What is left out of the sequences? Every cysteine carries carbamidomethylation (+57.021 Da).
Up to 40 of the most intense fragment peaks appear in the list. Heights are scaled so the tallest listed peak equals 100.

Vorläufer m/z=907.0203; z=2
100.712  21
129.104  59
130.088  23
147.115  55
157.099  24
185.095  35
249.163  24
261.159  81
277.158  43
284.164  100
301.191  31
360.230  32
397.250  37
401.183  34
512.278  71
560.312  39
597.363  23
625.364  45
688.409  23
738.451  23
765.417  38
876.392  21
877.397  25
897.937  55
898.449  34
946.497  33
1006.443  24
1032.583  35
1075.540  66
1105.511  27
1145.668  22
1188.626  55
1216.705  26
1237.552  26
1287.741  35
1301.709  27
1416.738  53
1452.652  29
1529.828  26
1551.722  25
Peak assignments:
129.104: y1-18
147.115: y1
1032.583: y10
1287.741: y13
1216.705: y12
130.088: y1-17
1145.668: y11
Sequences that fit:
1) LDPTVAAINSVTVQVASK, 0.90
Monoisotopic mass: 1811.9993 Da; Cleavages seen: 5 of 17; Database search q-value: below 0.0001

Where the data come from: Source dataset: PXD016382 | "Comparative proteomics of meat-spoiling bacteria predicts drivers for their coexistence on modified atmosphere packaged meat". Recorded for this sample: material: bacterial cells; medium: meat simulation medium; time: exponential growth phase. Protease: trypsin. Fragment spectra were generated by HCD and measured on Q Exactive HF-X.